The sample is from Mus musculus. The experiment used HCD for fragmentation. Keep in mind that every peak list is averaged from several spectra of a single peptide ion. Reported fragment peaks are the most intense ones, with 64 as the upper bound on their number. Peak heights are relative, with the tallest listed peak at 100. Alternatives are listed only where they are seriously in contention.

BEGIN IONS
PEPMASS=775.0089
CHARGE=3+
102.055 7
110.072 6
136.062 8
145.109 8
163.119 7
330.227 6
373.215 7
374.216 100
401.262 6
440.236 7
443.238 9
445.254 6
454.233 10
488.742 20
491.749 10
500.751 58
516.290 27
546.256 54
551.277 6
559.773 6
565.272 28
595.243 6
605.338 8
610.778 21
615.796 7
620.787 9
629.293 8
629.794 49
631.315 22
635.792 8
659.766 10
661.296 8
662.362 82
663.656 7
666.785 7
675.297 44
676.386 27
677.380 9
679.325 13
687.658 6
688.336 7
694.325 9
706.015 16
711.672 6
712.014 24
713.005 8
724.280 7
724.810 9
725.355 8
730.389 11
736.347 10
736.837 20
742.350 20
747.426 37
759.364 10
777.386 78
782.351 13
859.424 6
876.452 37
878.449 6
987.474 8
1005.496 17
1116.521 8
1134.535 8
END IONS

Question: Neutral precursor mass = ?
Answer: 2322.005 Da, from (m/z − 1.00728) × 3.

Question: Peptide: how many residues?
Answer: The peptide has 18 residues.

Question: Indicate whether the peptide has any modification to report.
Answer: Yes, the following: an iTRAQ 4-plex tag on the N-terminus, an iTRAQ 4-plex tag on K1, carbamidomethylation on C6, phosphorylation on S7 and an iTRAQ 4-plex tag on K14.

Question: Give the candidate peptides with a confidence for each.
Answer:
  [+144.1021]-K[+144.1021]GTGDC[+57.0215]S[+79.9663]DEEVDGK[+144.1021]ADGA (prob. 99%)

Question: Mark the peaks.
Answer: b5++ 374.216, y6 662.362, y7 777.386, b8-H3PO4++ 546.256, b10-H3PO4++ 675.297, y8 876.452, b5 747.426, internal DGK[+144.1021]A 516.290, b9-H3PO4++ 610.778, parent-H3PO4+++ 742.350, b7-H3PO4++ 488.742, y9 1005.496, b12-H3PO4++ 782.351, b5-NH3 730.389, b9++ 659.766, b6++ 454.233, y10 1134.535, intact tag 145.109, y5 605.338, y10-H2O 1116.521, b10++ 724.280, imm(E) 102.055, internal GK[+144.1021] 330.227, internal DGK[+144.1021] 445.254, y8-NH3 859.424, b8++ 595.243, internal GK[+144.1021]A 401.262